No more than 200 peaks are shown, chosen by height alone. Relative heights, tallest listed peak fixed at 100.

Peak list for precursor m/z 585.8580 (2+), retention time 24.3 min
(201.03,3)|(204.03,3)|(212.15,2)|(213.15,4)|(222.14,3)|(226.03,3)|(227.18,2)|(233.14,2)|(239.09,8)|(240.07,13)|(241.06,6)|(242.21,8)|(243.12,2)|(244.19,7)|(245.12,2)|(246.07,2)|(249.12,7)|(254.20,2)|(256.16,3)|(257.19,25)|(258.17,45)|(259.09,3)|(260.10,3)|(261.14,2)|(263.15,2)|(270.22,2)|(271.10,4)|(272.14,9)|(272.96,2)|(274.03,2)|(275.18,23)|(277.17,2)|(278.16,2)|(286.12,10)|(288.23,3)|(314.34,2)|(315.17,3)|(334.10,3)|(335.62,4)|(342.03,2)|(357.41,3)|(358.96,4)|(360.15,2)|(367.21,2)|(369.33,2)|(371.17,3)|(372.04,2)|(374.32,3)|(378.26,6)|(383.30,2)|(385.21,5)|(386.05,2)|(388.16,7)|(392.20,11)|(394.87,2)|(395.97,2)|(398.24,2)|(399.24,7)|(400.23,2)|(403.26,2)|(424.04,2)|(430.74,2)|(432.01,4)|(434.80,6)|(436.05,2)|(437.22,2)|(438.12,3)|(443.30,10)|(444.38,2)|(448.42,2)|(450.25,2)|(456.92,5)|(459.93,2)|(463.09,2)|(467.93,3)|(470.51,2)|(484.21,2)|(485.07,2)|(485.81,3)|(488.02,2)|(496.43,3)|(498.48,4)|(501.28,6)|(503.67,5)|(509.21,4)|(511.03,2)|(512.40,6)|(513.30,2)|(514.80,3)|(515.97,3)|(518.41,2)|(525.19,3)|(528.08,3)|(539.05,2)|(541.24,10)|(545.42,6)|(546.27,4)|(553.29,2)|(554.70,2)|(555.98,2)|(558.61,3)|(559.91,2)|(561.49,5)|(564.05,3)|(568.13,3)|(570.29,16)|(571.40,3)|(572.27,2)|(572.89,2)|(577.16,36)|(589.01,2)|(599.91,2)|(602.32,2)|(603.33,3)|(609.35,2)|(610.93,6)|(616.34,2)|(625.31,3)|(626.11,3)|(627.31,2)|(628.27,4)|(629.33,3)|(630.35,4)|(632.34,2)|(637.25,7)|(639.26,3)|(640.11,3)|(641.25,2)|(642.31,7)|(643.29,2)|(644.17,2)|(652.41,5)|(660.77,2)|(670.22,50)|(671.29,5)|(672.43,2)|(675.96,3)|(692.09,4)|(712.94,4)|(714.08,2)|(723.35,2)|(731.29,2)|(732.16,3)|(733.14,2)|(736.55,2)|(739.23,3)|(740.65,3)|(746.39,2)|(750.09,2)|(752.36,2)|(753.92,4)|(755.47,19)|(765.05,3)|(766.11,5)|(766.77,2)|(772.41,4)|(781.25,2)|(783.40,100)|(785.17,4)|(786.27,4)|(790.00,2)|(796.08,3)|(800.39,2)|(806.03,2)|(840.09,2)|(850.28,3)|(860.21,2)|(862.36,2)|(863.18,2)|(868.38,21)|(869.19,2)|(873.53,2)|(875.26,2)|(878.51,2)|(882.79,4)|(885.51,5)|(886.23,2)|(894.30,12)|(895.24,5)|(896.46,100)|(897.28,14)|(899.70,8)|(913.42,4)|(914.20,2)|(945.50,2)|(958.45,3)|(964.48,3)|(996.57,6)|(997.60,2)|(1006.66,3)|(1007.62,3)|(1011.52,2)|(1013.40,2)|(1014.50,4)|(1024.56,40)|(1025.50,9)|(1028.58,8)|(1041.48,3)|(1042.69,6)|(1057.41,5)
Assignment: EQGLIEILKK - almost certain
Formula: C53H95N13O16
Precursor mass error: -0.4 ppm
Share of listed intensity explained: 44%
From protein: Programmed cell death protein 5 (PDCD5, O14737)
Location: 89-98
Species: Homo sapiens
Residues the ladder does not order: E1-Q2
Fragment matches: 240.07 = b2-H2O, 257.19 = y2-H2O, 258.17 = b2, 275.18 = y2, 315.17 = b3, 388.16 = y3, 501.28 = y4, 541.24 = b5, 577.16 = p-H2O++, 630.35 = y5, 670.22 = b6, 671.29 = b6 isotope, 783.40 = b7, 878.51 = b8-H2O, 896.46 = b8, 897.28 = b8 isotope, 1024.56 = b9, 1025.50 = b9 isotope

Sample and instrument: This sample is of Homo sapiens origin. Protease used: trypsin. The experiment used Orbitrap Fusion Lumos as its mass spectrometer. Fragment m/z values are accurate only to about 0.5.